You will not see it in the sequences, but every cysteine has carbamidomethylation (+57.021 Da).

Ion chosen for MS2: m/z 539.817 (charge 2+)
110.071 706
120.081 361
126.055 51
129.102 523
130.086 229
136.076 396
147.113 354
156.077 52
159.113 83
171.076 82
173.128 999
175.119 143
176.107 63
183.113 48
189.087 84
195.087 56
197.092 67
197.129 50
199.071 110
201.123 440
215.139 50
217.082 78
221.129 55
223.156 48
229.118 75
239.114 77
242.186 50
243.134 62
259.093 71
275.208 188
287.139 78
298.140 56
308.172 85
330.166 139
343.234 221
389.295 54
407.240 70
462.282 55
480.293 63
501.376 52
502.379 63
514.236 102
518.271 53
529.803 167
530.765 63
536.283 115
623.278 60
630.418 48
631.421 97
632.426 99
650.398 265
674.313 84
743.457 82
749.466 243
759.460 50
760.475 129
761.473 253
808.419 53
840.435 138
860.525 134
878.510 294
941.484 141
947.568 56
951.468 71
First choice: SLEVGLHPVK [confident, 99%]
Elemental formula: C49H83N13O14; Theoretical neutral mass: 1077.6182 Da; Matched intensity: 53%; Neutral mass: 1077.619 Da; Stretches of unproven order: S1-L2, G5-L6, P8-V9
Peak identities: 147.11 (y1), 343.23 (y3), 480.29 (y4), 650.40 (y6), 749.47 (y7), 878.51 (y8), 201.12 (b2), 330.17 (b3), 129.10 (y1-H2O), 130.09 (y1-NH3), 462.28 (y4-H2O), 183.11 (b2-H2O), 173.13 (a2), 197.13 (int. PV), 215.14 (int. LE-CO), 229.12 (int. EV), 243.13 (int. LE), 308.17 (int. GLH), 407.24 (int. VGLH), 110.07 (imm H)

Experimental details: Digestion enzyme: trypsin. For these measurements the instrument was Orbitrap Exploris 480 and fragmentation was done by HCD.